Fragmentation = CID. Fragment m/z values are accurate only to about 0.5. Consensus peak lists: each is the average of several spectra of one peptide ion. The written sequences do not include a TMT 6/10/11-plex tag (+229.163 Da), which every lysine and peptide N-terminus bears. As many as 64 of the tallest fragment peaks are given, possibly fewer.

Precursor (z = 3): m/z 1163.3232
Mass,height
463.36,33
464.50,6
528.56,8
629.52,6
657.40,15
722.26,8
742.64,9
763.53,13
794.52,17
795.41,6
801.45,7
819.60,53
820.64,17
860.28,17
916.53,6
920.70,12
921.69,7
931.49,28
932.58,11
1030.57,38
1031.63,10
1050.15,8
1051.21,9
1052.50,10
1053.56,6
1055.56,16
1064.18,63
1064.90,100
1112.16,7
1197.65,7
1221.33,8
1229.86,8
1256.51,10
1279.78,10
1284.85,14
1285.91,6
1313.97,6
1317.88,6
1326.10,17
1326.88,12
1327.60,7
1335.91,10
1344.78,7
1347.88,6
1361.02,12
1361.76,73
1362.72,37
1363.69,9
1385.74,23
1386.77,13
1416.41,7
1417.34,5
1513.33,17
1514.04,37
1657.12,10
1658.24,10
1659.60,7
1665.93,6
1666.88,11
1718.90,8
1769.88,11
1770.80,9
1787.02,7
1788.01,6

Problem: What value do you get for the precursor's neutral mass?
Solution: By the relation M = (m/z − 1.00728) × 3, M is 3486.948 Da.

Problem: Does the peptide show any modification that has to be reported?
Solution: Negative.

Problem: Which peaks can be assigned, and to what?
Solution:
463.36 y2 +SK
819.60 y6
920.70 y7 +T
1361.76 y11
1718.90 y12 +K
860.28 y12^2+
916.53 y13^2+ +L
1052.50 y16^2+ +GTL
1229.86 y19^2+ +LLE
1347.88 y21^2+ +HV
1416.41 y22^2+ +H
657.40 b4
794.52 b5 +H
931.49 b6 +H
1030.57 b7 +V
1385.74 b10 +LLE
1657.12 b13 +GTL
1064.18 b15^2+ +LK
1284.85 b19^2+
1513.33 b24^2+
801.45 y6-18
1344.78 y11-17
722.26 b11^2+ or y5
464.50 y2 iso1
795.41 b5 iso1
820.64 y6 iso1
921.69 y7 iso1
932.58 b6 iso1
1031.63 b7 iso1
1362.72 y11 iso1
1386.77 b10 iso1
1658.24 b13 iso1

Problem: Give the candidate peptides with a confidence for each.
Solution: ALNEHHVLLEGTLLKPNMVTPGSDSK
Reliability: almost certain
Other contenders: n/a